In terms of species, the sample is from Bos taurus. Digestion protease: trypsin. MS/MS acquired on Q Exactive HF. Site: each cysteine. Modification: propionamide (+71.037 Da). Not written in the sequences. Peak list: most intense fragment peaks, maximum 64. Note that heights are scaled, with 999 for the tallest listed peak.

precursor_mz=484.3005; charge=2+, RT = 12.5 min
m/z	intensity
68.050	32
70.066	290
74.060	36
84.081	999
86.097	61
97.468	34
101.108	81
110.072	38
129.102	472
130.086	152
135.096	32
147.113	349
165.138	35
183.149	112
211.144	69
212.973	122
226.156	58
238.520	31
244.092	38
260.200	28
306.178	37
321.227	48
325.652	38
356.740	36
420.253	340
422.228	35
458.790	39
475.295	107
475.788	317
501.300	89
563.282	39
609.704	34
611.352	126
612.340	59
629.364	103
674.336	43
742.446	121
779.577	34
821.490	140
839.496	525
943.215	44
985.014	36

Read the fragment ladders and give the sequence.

Since the precursor at m/z 484.3005 has charge 2+, its neutral mass is 966.586 Da.

Reading the y ions from the C-terminus, with water plus a proton (19.018) as the start:
y1 147.113: +128.095 = K
y2 260.200: +113.087 = L/I
y(n) 501.300: +241.100 = an unassigned stretch
y(n) 629.364: +128.064 = Q
y(n) 742.446: +113.082 = L/I
y(n) 839.496: +97.050 = P
Gap from the last y ion to MH+: 128.10 = K

b series, N-terminal residue first, counted from a proton (1.007):
b2 226.156: +225.149 = perhaps K + P (order unknown)
b(n) 611.352: +385.196 = an unassigned stretch
b(n) 821.490: +210.138 = perhaps L/I + P (order unknown)
Delta mass, final b ion to full peptide (MH+ minus water): 128.09 = K

From b 611.352, y 501.300 and the neutral mass: 144.05 = perhaps G + S (order unknown)
From b 611.352, y 260.200 and the neutral mass: 97.05 = P

These steps get as far as KPLQ<144.05>PLK, leaving the gaps open. Leu and Ile weigh the same, so both are written L.

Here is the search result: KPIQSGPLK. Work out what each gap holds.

144.05 Da is SG, whose residues add up to 144.053.
Whole peptide: calculated 966.586 Da, measured 966.586.

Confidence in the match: very strong
Annotated peaks:
ion	m/z
y1	147.113
y2	260.200
y5	501.300
y6	629.364
y7	742.446
y8	839.496
y8(2+)	420.253
b2	226.156
b6	611.352
b6(2+)	306.178
b8	821.490
y1-H2O	129.102
y1-NH3	130.086
y6-NH3	612.340
b3-H2O	321.227
a1	101.108
parent-H2O(2+)	475.295
parent-NH3(2+)	475.788
internal-PI-CO	183.149
internal-PI	211.144
immonium P	70.066
immonium K-NH3	84.081
immonium L/I	86.097